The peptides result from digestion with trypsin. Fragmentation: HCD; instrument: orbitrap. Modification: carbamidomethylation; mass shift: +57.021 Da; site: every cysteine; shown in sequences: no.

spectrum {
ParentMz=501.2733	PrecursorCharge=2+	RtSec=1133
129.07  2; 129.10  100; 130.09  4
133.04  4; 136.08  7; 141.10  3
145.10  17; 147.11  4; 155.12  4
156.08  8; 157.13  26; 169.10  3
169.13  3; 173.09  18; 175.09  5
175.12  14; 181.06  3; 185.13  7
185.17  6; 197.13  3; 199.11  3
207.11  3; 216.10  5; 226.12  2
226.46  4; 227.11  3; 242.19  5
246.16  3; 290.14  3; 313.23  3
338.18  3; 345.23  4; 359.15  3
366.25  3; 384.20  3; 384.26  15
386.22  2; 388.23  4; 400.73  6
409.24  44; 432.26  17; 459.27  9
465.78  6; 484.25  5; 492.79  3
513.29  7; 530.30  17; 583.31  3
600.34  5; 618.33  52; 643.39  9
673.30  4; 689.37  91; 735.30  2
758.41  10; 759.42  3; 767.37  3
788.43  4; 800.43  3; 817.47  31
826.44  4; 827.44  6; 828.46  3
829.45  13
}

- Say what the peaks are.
  a(2)	145.10
b(2)	173.09
y(1)	175.12
b(3)-18	226.12
y(2)	246.16
b(4)	359.15
y(4)	388.23
y(5)	459.27
y(6)-17	513.29
y(6)	530.30
y(7)	643.39
y(8)	758.41
y(9)	829.45

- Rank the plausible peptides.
  TAADLAAAAAR, 99%

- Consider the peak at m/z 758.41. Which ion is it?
  The peak at m/z 758.41 belongs to y(8), i.e. the last 8 residues (DLAAAAAR), charge 1+.

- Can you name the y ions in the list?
  y1, y2, y4, y5, y6, y7, y8 and y9.

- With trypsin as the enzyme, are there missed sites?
  No site was missed.